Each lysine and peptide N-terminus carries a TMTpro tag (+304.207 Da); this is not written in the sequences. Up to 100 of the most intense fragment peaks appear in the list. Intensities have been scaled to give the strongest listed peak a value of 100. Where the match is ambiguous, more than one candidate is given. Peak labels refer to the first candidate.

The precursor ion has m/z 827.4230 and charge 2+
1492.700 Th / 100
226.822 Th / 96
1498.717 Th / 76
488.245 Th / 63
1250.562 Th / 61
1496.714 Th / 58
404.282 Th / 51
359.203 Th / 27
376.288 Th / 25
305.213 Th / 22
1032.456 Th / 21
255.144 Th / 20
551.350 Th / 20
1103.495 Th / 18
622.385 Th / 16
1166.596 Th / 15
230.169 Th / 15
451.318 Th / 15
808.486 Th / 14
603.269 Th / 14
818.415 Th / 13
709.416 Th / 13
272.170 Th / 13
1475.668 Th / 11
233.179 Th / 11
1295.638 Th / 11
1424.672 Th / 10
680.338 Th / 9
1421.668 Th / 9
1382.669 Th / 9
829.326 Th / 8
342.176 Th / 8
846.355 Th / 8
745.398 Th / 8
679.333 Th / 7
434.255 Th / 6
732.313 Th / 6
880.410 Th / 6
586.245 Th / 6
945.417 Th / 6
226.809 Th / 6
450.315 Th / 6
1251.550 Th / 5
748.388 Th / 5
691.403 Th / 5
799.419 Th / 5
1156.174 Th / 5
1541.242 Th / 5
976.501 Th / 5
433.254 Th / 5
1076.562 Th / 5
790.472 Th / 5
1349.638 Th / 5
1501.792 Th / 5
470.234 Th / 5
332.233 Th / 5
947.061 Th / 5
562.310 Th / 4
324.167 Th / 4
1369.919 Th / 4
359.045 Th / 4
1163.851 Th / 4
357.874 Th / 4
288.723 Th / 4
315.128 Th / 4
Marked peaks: 272.17 [y2], 359.20 [y3], 488.25 [y4], 603.27 [y5], 732.31 [y6], 846.36 [y7], 945.42 [y8], 1032.46 [y9], 1103.50 [y10], 1250.56 [y11], 404.28 [b1], 551.35 [b2], 622.39 [b3], 709.42 [b4], 808.49 [b5], 1166.60 [b8], 1295.64 [b9], 1382.67 [b10], 255.14 [y2-NH3], 342.18 [y3-NH3], 470.23 [y4-H2O], 586.25 [y5-NH3], 829.33 [y7-NH3], 691.40 [b4-H2O], 790.47 [b5-H2O], 376.29 [a1], 818.42 [parent-H2O++], 305.21 [whole tag]
First choice: VFASVNEDESPR
ID confidence: confident
Could also be: n/a
PTMs: only the fixed ones
Elemental formula: C65[13C]7H113N17[15N]2O25
Precursor error: -1.0 ppm
Bond coverage: 10 of 11
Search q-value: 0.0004
Order not shown by the fragments: P11-R12

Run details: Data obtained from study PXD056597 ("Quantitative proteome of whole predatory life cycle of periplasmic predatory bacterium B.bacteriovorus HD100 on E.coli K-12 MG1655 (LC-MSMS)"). The sample comes from Bdellovibrio bacteriovorus HD100. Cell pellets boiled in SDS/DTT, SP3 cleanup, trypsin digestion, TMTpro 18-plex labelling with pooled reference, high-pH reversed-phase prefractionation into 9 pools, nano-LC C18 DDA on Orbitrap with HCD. Recorded for this sample: strain: HD100 and K-12 MG1655; material: cell pellet; genotype: wild type; medium: Ca/HEPES buffer. Digested with trypsin. Data were collected on Orbitrap Fusion Lumos.